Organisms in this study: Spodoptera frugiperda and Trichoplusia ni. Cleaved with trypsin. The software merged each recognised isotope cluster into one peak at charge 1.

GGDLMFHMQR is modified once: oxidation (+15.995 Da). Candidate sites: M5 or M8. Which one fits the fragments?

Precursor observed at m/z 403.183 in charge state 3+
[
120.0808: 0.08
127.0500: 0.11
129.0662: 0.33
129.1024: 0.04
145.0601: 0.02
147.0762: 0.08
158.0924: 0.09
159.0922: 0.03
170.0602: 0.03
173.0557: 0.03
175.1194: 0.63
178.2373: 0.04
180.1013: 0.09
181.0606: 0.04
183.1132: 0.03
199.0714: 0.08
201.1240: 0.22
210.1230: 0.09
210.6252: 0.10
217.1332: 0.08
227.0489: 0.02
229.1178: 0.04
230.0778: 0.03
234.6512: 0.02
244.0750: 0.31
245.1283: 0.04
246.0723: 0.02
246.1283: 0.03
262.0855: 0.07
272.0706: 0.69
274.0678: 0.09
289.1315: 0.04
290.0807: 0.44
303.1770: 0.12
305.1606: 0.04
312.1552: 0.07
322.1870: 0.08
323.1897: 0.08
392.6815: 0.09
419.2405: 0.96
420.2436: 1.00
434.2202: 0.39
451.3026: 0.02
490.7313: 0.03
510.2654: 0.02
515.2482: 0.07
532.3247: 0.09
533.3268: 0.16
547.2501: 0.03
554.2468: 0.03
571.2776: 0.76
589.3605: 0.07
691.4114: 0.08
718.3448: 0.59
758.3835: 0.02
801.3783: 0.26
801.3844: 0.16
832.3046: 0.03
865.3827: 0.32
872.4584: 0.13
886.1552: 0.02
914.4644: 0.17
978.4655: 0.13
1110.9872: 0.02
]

y3 at 434.2202, y4 at 571.2776 and y5 at 718.3448: consistent with M5, not with M8. The residue carrying it is M5: GGDLM[Oxidation]FHMQR.

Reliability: very strong, 99%
Matched peaks:
  120.0808 imm. F
  158.0924 y1-NH3
  175.1194 y1
  230.0778 b3
  303.1770 y2
  434.2202 y3
  515.2482 y8-CH4SO++
  547.2501 y8++
  554.2468 y4-NH3
  571.2776 y4
  718.3448 y5
  801.3844 y6-CH4SO
  865.3827 y6
  914.4644 y7-CH4SO
  978.4655 y7